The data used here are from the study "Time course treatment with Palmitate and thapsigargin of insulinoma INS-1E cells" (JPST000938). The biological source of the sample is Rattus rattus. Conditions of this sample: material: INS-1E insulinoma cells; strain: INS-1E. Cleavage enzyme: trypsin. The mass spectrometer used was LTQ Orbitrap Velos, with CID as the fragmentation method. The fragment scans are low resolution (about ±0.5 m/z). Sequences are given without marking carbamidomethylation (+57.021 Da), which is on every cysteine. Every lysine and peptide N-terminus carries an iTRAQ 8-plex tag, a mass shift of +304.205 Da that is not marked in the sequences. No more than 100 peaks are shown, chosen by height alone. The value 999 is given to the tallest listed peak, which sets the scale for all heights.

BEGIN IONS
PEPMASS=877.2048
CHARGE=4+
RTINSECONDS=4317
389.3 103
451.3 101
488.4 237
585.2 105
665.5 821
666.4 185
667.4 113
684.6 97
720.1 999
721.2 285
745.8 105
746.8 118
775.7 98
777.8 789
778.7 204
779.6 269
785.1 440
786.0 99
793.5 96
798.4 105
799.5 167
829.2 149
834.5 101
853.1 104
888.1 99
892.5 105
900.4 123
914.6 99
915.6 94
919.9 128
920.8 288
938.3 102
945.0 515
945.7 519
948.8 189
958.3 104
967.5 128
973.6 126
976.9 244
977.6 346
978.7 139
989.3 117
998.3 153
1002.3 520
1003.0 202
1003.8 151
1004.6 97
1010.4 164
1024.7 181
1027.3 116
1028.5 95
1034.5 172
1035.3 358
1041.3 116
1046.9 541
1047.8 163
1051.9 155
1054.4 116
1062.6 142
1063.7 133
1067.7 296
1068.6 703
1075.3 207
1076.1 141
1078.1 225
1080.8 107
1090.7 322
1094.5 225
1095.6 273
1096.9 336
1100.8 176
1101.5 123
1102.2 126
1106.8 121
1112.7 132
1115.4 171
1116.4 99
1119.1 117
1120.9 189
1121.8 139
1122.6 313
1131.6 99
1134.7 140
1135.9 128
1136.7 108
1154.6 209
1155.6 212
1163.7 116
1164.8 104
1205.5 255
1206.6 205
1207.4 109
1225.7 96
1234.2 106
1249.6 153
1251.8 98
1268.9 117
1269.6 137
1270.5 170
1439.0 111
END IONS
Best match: GSTDNLM[+15.9949]DDIERAVDDGVNTFKVLTR
Confidence: confident
Lower-ranked matches: none found
Modified residues: oxidation on M7 | Calculated mass: 3504.7980 Da | Precursor mass error: -2.2 ppm | Explained intensity: 28% | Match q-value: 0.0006 | Measured neutral mass: 3504.790 Da | Stretches of unproven order: G1-D4, I10-E11, R12-D15, G17-V18, N19-T20, L24-R26
Peak assignments: 389.3 (y3), 488.4 (y4), 665.5 (b4), 666.4 (b4 isotope), 720.1 (y10++), 777.8 (y11++), 779.6 (b5), 785.1 (y18+++), 892.5 (b6), 919.9 (b14++ or y14++), 920.8 (y5), 998.3 (y15++), 1067.7 (y6), 1112.7 (b18++), 1136.7 (b8-H2O), 1154.6 (b8), 1234.2 (y19++), 1269.6 (b9), 1439.0 (y10)